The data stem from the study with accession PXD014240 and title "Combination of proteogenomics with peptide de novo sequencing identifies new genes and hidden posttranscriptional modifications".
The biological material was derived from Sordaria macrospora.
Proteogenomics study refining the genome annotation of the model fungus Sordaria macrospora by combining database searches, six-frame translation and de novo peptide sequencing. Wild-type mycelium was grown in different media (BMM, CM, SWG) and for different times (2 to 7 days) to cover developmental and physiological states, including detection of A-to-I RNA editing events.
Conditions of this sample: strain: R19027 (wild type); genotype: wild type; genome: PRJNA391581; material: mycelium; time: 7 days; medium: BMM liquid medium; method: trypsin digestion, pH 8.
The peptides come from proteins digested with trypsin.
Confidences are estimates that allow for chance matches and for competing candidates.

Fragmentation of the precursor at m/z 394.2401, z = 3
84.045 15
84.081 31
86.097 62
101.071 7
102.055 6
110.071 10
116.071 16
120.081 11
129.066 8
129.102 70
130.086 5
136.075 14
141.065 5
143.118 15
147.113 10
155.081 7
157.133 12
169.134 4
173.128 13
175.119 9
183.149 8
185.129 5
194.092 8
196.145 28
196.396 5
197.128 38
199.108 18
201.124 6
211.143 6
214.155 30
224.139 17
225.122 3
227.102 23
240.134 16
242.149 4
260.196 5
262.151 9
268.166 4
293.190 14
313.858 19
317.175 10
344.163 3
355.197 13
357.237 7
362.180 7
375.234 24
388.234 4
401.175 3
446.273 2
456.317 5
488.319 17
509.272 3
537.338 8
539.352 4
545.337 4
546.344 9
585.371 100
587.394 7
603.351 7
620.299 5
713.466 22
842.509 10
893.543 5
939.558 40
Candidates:
#1 QLPEKPLLSR: 0.99
Cleavages seen: 8 of 9 | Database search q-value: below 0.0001 | Protein's organism: Sordaria macrospora | Precursor neutral mass: 1179.698 Da | Order not fixed by the main ion series: Q1-L2
Peak assignments: y5 at 585.371, imm(L/I) at 86.097, y8 at 939.558, imm(K-NH3) at 84.081, a2 at 214.155, y3 at 375.234, int(PE) at 227.102, y6 at 713.466, y8+++ at 313.858, int(PE-CO) at 199.108, b2-H2O at 224.139, y4 at 488.319, imm(E-H2O) at 84.045, y5++ at 293.190, int(PEK) at 355.197, int(LS-CO) at 173.128, y7 at 842.509, y1 at 175.119, y2 at 262.151, int(LP-CO) at 183.149, y6++ at 357.237, a1 at 101.071, int(LP) at 211.143, int(LS) at 201.124, imm(E) at 102.055, b2 at 242.149, precursor-H2O+++ at 388.234, b2-NH3 at 225.122